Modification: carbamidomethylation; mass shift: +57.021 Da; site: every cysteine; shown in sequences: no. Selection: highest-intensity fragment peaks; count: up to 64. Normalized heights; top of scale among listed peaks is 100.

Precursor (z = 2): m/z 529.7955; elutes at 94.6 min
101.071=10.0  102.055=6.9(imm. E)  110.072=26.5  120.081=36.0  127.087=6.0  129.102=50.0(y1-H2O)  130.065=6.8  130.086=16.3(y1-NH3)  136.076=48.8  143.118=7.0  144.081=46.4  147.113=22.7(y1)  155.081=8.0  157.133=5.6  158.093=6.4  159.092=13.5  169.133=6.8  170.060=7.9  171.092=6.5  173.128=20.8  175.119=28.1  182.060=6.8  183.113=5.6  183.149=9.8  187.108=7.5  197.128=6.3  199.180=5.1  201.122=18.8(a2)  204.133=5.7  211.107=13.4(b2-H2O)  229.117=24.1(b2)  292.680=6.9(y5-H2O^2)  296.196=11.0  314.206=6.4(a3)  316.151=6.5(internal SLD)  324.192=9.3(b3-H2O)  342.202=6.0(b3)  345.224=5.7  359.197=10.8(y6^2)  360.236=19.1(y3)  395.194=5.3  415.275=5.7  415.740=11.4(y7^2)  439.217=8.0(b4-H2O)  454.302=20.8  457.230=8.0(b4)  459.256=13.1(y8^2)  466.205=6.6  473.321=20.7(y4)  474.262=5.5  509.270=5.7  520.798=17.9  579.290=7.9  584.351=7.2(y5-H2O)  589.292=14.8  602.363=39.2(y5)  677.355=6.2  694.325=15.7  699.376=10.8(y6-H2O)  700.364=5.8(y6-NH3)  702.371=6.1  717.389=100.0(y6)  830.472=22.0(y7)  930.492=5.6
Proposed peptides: {"(fo)-LSLDELGRK": 0.90}
Order not shown by the fragments: G7-R8

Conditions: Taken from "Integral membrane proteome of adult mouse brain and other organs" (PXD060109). The sample is from Mus musculus. Sample conditions: genotype: wild type; material: skeletal muscle; extract: integral membrane fraction (carbonate-extracted); time: adult. Proteins were digested with trypsin.